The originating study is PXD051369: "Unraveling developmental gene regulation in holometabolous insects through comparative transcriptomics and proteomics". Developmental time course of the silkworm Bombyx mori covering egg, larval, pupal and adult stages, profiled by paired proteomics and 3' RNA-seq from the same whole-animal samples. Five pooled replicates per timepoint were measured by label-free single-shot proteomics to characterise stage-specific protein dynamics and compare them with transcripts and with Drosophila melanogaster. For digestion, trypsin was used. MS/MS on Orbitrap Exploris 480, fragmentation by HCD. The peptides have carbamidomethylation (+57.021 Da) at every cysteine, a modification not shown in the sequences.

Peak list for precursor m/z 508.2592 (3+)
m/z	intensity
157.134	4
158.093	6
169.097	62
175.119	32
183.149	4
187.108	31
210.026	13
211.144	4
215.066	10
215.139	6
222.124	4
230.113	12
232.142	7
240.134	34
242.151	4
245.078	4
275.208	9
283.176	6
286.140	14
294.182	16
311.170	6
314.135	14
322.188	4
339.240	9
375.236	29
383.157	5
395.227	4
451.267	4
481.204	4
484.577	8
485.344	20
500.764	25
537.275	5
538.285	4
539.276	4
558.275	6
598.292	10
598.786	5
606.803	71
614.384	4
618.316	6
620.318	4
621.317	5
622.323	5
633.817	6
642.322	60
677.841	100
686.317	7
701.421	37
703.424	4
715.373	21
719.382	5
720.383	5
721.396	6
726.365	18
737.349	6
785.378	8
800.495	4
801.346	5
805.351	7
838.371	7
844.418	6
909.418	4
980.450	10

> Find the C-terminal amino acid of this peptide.
Arginine [R].

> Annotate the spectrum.
175.119 is y1+, 375.236 is y3+, 618.316 is y6+, 715.373 is y7+, 844.418 is y8+, 500.764 is y9++, 558.275 is y10++, 606.803 is y11++, 642.322 is y12++, 677.841 is y13++, 726.365 is y14++, 484.577 is y14+++, 169.097 is b2+, 240.134 is b3+, 311.170 is b4+, 158.093 is y1-NH3+, 598.292 is y11-NH3++, 222.124 is b3-H2O+, 283.176 is a4+

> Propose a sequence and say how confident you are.
APAAPDREPGADSIR (confidence 99%)